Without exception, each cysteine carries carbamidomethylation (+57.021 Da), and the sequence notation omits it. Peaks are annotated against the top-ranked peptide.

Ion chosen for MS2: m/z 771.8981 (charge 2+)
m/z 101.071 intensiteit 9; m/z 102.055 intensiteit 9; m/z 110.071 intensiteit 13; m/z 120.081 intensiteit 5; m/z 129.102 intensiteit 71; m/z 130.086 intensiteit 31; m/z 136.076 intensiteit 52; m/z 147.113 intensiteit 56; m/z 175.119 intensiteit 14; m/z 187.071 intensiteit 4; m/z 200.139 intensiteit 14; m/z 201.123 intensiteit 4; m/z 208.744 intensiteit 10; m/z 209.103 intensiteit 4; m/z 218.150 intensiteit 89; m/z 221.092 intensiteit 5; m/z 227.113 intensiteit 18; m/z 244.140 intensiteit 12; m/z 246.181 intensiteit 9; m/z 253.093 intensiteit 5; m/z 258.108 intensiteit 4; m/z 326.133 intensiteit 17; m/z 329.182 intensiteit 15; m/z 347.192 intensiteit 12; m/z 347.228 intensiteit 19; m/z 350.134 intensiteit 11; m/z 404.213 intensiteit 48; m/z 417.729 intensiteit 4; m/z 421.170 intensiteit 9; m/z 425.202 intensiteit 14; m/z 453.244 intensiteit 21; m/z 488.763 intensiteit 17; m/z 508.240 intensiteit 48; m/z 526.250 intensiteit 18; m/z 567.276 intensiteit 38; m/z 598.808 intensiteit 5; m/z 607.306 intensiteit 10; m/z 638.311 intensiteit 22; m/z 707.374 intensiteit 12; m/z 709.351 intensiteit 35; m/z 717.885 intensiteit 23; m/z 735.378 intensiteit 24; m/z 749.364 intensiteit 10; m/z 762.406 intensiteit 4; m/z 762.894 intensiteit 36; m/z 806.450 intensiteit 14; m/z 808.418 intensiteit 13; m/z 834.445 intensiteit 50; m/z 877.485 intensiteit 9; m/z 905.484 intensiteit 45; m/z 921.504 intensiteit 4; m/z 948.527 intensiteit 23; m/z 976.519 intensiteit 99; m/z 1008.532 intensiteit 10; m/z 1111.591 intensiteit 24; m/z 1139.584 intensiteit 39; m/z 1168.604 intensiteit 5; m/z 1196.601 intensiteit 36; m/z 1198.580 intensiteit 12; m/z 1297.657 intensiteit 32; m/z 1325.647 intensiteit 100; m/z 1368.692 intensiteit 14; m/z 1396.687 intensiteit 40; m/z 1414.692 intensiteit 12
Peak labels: 147.11 -> y1, 218.15 -> y2, 347.19 -> y3, 404.21 -> y4, 567.28 -> y5, 638.31 -> y6, 709.35 -> y7, 808.42 -> y8, 921.50 -> y9, 1008.53 -> y10, 244.14 -> b2, 735.38 -> b6, 834.45 -> b7, 417.73 -> b7(2+), 905.48 -> b8, 453.24 -> b8(2+), 976.52 -> b9, 488.76 -> b9(2+), 1139.58 -> b10, 1196.60 -> b11, 598.81 -> b11(2+), 1325.65 -> b12, 1396.69 -> b13, 129.10 -> y1-H2O, 130.09 -> y1-NH3, 200.14 -> y2-H2O, 201.12 -> y2-NH3, 329.18 -> y3-H2O, 227.11 -> b2-NH3, 806.45 -> a7, 877.49 -> a8, 948.53 -> a9, 1111.59 -> a10, 1168.60 -> a11, 1297.66 -> a12, 1368.69 -> a13, 762.89 -> prec-H2O(2+), 187.07 -> internal-GE, 221.09 -> internal-YG, 258.11 -> internal-GEA, 350.13 -> internal-YGE, 421.17 -> internal-AYGE, 101.07 -> imm. Q, 102.06 -> imm. E, 136.08 -> imm. Y
Potential peptides:
1. SRYQSLVAAYGEAK (firm)
Modified residues: none
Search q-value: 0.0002
Source protein: Myomesin-2 (MYOM2, P54296)
Measured neutral mass: 1541.782 Da
Stretches of unproven order: S1-R2, Y3-Q4

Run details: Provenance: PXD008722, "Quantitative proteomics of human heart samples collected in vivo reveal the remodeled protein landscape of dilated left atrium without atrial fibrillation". Taxonomy: Homo sapiens. The sample: material: right atrium biopsy; clinical group: mitral valve regurgitation; fraction: 6. Protease: trypsin. The mass spectrometer used was Q Exactive, with HCD as the fragmentation method.